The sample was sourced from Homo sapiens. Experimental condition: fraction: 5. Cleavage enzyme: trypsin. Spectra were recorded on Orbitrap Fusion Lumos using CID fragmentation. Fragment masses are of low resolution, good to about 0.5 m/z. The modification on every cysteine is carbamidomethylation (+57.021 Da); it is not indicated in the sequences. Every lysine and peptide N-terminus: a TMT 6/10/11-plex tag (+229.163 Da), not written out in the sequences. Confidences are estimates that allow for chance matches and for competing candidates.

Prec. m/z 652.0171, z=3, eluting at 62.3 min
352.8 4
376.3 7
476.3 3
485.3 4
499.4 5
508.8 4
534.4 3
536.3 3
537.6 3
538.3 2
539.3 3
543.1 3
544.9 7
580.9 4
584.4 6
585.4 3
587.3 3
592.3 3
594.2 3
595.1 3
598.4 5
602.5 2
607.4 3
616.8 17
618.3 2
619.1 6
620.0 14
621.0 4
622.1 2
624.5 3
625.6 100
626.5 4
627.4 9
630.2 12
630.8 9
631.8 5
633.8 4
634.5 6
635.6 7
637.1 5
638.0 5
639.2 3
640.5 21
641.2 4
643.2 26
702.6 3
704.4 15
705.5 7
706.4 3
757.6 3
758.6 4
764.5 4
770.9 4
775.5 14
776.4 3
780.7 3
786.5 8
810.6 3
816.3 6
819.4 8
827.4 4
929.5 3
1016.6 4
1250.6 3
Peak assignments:
ion	m/z
y1 +K	376.3
y2 +C	536.3
y3 +A	607.4
y4 +P	704.4
y9++	627.4
y13++	819.4
b4	630.2
b7 +AEV	929.5
b8 +S	1016.6
b10 +SM[Oxidation]	1250.6
b10++	625.6
b10-H2O++	616.8
y4 iso1	705.5
Potential peptides: {"SIVTAEVSSM[Oxidation]PACK": "90%"}
Mods: oxidation on M10
Calculated mass: 1953.0317 Da
Precursor error: -1.1 ppm
Share of listed intensity explained: 42%
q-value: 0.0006